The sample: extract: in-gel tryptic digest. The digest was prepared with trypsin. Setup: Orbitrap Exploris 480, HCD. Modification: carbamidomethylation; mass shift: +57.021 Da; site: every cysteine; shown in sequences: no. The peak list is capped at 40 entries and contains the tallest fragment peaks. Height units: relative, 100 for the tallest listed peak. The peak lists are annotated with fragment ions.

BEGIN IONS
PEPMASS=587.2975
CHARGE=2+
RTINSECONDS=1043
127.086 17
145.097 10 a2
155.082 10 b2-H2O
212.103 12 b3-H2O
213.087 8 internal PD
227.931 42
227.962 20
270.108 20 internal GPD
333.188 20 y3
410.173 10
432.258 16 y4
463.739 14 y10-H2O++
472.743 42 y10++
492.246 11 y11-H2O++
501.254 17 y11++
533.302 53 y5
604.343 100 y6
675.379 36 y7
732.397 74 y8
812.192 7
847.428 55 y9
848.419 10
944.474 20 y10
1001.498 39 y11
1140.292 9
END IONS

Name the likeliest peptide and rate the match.
ATGPDGAATVASR (0.99)

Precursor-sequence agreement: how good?
+1.6 ppm, based on a calculated m/z of 587.2966.

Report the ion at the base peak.
The signal at m/z 604.343 corresponds to y6, namely the last 6 residues (ATVASR), charge 1+.

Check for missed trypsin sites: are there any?
None were missed.

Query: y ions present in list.
y3, y4, y5, y6, y7, y8, y9, y10 and y11.